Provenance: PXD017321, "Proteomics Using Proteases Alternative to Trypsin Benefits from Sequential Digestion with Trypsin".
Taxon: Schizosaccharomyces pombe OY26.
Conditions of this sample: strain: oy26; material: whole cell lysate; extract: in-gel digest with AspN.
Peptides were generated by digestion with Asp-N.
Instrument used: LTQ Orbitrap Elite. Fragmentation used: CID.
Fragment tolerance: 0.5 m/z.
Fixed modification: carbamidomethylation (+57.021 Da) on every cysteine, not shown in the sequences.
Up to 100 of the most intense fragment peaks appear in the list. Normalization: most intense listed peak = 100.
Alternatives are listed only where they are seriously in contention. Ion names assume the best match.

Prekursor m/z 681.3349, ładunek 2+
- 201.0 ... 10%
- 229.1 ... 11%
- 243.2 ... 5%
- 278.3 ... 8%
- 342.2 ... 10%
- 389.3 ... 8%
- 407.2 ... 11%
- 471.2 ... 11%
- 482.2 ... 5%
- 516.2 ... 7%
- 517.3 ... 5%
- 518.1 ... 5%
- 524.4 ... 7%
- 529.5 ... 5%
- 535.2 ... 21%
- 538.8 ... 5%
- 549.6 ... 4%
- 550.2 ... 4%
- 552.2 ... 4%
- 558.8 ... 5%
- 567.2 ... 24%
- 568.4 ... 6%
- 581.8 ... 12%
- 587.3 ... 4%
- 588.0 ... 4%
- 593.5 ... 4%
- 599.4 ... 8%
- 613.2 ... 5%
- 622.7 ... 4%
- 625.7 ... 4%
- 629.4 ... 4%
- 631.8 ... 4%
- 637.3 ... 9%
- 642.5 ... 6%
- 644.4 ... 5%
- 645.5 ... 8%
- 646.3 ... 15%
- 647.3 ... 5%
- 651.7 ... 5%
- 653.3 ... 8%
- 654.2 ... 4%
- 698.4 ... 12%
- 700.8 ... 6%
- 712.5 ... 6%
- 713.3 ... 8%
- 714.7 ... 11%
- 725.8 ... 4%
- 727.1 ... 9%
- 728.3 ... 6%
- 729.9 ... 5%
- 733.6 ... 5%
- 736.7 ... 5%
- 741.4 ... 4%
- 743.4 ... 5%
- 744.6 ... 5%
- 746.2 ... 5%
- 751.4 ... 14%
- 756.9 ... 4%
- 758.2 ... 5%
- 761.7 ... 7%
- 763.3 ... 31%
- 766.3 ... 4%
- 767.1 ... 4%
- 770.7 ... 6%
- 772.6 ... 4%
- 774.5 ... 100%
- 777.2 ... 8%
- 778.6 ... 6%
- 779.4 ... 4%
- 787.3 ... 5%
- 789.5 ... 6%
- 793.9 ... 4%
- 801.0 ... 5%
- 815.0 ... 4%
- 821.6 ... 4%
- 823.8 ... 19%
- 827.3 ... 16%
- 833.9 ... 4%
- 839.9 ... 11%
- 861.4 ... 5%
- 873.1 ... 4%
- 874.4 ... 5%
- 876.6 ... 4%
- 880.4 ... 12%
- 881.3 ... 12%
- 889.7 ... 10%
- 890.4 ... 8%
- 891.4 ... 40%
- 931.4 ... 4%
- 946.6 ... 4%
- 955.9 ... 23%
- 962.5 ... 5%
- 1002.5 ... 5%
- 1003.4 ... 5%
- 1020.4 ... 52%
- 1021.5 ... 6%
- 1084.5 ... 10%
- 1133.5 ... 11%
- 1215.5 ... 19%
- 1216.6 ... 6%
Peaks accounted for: 201.0 -> a2, 229.1 -> b2, 278.3 -> y2, 342.2 -> b3, 407.2 -> y3, 471.2 -> b4, 535.2 -> y4, 567.2 -> y9++, 646.3 -> y5-H2O, 698.4 -> b6, 763.3 -> y6, 827.3 -> b7, 874.4 -> y7-NH3, 891.4 -> y7, 1002.5 -> y8-H2O, 1020.4 -> y8, 1021.5 -> y8 iso1, 1084.5 -> b9, 1133.5 -> y9, 1215.5 -> b10, 1216.6 -> b10 iso1
Best candidate: DLIEQVEQEMK
ID confidence: 0.99
Lower-ranked matches: none
Modifications: none; Formula: C57H96N14O22S; Explained intensity: 36%; Cleavages seen: 9 of 10; Source protein: SUR7 family protein pun1 (pun1, O13729); Organism: Schizosaccharomyces pombe; Residues the ladder does not order: D1-L2